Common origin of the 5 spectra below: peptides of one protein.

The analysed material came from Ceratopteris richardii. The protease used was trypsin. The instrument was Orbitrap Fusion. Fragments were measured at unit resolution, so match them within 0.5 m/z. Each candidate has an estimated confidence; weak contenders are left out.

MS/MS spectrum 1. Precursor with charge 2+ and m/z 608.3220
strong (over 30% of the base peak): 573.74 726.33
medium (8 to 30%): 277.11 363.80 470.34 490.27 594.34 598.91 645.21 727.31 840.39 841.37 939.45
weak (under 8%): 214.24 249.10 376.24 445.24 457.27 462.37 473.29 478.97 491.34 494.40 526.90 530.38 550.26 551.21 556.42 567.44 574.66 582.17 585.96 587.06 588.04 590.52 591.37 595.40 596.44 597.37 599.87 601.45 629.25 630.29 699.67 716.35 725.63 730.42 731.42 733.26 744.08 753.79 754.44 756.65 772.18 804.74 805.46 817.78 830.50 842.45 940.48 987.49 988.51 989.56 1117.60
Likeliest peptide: YLVNPPEIDR (99%)
Peaks accounted for: 629.25 (y5); 726.33 (y6); 363.80 (y6^2); 840.39 (y7); 939.45 (y8); 470.34 (y8^2); 277.11 (b2); 376.24 (b3); 490.27 (b4); 473.29 (b4-NH3); 249.10 (a2); 491.34 (b4 isotope); 727.31 (y6 isotope); 841.37 (y7 isotope); 940.48 (y8 isotope)

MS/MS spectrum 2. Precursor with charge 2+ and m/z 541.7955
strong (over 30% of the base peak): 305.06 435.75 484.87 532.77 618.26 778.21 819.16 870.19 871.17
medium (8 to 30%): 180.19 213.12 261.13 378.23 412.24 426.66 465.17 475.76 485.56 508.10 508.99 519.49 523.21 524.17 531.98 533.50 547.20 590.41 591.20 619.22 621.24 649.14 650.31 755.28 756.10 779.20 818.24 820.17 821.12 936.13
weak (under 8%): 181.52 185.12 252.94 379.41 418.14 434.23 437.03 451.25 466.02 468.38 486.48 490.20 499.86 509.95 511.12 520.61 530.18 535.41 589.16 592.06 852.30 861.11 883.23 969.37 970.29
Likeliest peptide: LVDHALETGK (99%)
Peaks accounted for: 305.06 (y3); 434.23 (y4); 547.20 (y5); 618.26 (y6); 755.28 (y7); 378.23 (y7^2); 870.19 (y8); 435.75 (y8^2); 969.37 (y9); 213.12 (b2); 465.17 (b4); 649.14 (b6); 778.21 (b7); 530.18 (y5-NH3); 852.30 (y8-H2O); 185.12 (a2); 621.24 (a6); 532.77 (p-H2O^2); 619.22 (y6 isotope); 756.10 (y7 isotope); 779.20 (b7 isotope); 871.17 (y8 isotope)

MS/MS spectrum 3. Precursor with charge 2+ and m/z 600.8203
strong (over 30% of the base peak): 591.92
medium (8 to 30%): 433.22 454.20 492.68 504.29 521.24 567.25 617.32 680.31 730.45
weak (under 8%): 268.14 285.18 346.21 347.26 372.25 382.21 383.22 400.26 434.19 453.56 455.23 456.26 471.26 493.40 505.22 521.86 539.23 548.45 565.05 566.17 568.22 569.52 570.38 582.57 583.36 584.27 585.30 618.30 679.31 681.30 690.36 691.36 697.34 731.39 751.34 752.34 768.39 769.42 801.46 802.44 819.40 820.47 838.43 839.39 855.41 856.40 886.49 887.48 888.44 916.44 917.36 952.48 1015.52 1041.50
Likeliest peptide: QGVDALLASGGGR (99%)
Peaks accounted for: 346.21 (y4); 433.22 (y5); 504.29 (y6); 617.32 (y7); 730.45 (y8); 801.46 (y9); 916.44 (y10); 285.18 (b3); 584.27 (b6); 697.34 (b7); 768.39 (b8); 855.41 (b9); 383.22 (b4-NH3); 454.20 (b5-NH3); 567.25 (b6-NH3); 680.31 (b7-NH3); 751.34 (b8-NH3); 838.43 (b9-NH3); 591.92 (p-H2O^2); 434.19 (y5 isotope); 455.23 (b5-NH3 isotope); 505.22 (y6 isotope); 568.22 (b6-NH3 isotope); 585.30 (b6 isotope); 618.30 (y7 isotope); 681.30 (b7-NH3 isotope); 731.39 (y8 isotope); 752.34 (b8-NH3 isotope); 769.42 (b8 isotope); 802.44 (y9 isotope); 839.39 (b9-NH3 isotope); 856.40 (b9 isotope); 917.36 (y10 isotope)

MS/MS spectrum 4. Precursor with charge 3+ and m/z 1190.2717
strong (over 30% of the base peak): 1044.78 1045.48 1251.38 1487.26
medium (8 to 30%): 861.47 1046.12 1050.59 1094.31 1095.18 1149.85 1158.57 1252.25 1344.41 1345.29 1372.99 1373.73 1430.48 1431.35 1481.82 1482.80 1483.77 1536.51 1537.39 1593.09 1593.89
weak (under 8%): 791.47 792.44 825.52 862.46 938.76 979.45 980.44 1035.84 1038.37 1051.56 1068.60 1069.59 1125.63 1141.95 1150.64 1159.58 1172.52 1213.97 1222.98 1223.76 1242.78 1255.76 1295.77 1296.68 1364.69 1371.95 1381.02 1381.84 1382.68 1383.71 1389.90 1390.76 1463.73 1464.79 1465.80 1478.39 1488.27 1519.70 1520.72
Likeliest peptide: TLAVIVLDGWGEQVPDQYNAIHVASTPTMDSLK (99%)
Peaks accounted for: 791.47 (y7); 979.45 (y9); 1050.59 (y10); 938.76 (y17^2); 1044.78 (y19^2); 1094.31 (y20^2); 1158.57 (y21^2); 1251.38 (y23^2); 1344.41 (y24^2); 1372.99 (y25^2); 1430.48 (y26^2); 1536.51 (y28^2); 1593.09 (y29^2); 825.52 (b8); 1068.60 (b10); 1125.63 (b11); 1481.82 (b14); 1295.77 (b24^2); 1389.90 (b26^2); 1149.85 (y11 or y21-NH3^2); 792.44 (y7 isotope); 1051.56 (y10 isotope); 1069.59 (b10 isotope); 1482.80 (b14 isotope)

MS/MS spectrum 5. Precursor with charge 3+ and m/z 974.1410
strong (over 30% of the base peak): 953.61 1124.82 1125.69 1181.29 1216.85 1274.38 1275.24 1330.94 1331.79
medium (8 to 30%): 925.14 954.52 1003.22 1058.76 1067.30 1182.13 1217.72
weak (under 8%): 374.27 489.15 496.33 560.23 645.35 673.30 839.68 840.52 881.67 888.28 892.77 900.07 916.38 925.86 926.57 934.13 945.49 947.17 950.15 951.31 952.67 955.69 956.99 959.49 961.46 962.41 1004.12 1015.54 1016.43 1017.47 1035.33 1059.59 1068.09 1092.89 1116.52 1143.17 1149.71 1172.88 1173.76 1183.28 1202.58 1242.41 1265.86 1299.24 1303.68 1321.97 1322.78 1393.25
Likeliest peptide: M(+15.99)ILDAIDQVGGIYLVTADHGNAEDM(+15.99)VK (99%)
Peaks accounted for: 1016.43 (y9); 1202.58 (y11); 1303.68 (y12); 925.14 (y17^2); 953.61 (y18^2); 1003.22 (y19^2); 1067.30 (y20^2); 1124.82 (y21^2); 1181.29 (y22^2); 1216.85 (y23^2); 1274.38 (y24^2); 1330.94 (y25^2); 374.27 (b3); 489.15 (b4); 560.23 (b5); 673.30 (b6); 916.38 (b8); 1015.54 (b9); 1017.47 (y9 isotope)

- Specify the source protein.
  phosphoglycerate mutase (2,3-diphosphoglycerate-independent) (KP509_03G047400, A0A8T2V3S1).

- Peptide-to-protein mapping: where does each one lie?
  TLAVIVLDGWGEQVPDQYNAIHVASTPTMDSLK (22-54), LVDHALETGK (101-110), QGVDALLASGGGR (195-207), YLVNPPEIDR (333-342), MILDAIDQVGGIYLVTADHGNAEDMVK (456-482).

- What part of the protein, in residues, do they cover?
  93 of 562 residues; coverage 17%.